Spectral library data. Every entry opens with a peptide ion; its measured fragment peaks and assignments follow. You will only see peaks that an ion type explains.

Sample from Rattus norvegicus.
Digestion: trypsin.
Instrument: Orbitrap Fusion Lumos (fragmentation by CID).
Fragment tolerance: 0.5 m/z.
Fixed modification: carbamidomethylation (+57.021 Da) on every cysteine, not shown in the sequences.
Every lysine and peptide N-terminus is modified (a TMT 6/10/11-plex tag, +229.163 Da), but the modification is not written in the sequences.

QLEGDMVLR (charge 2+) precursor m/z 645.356
[
#1 271.2;4 [y2-NH3]
#2 330.2;4 [a1]
#3 358.2;18 [b1]
#4 471.3;11 [b2]
#5 518.3;93 [y4]
#6 519.2;4 [y4 M+1]
#7 600.3;20 [b3]
#8 633.3;8 [y5]
#9 636.6;22 [parent-H2O++]
#10 690.3;21 [y6]
#11 772.4;100 [b5]
#12 773.4;5 [b5 M+1]
#13 819.4;12 [y7]
#14 903.4;19 [b6]
#15 914.4;4 [y8-H2O]
#16 932.5;28 [y8]
#17 1002.5;29 [b7]
#18 1115.6;22 [b8]
]
Match confidence: firm, 99%